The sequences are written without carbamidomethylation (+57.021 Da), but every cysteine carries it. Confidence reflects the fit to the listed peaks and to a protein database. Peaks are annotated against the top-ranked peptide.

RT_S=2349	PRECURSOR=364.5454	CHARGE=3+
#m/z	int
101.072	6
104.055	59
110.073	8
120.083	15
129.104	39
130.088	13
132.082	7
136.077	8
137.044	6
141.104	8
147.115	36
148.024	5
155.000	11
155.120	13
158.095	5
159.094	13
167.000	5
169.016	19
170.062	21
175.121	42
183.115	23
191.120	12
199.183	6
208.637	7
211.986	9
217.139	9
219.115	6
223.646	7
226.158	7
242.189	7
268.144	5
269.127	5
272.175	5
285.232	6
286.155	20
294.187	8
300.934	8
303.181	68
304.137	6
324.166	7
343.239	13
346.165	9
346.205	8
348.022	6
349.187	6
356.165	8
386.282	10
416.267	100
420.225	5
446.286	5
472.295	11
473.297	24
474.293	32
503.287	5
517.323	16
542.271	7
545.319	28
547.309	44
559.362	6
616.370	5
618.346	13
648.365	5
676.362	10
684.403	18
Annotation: 416.267 [y3], 303.181 [y2], 104.055 [immonium M], 547.309 [y4], 175.121 [y1], 545.319 [b5], 286.155 [y2-NH3], 517.323 [a5], 618.346 [y5], 343.239 [b3], 676.362 [b6], 208.637 [y3²⁺], 242.189 [b2], 304.137 [internal TMA], 101.072 [immonium Q], 648.365 [a6], 158.095 [y1-NH3]
Assignment: KITMAMIQR, 99%
Modifications: none
Molecular formula: C46H86N14O12S2
Calculated mass: 1090.5991 Da
Error: +14.0 ppm
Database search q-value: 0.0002
Organism: Carnobacterium maltaromaticum
Stretches of unproven order: K1-I2

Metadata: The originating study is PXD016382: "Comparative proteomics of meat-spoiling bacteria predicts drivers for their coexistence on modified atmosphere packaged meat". Conditions of this sample: material: bacterial cells; medium: meat simulation medium; time: exponential growth phase. Protease for the digest: trypsin. Note that the data were acquired on Q Exactive HF-X with HCD fragmentation.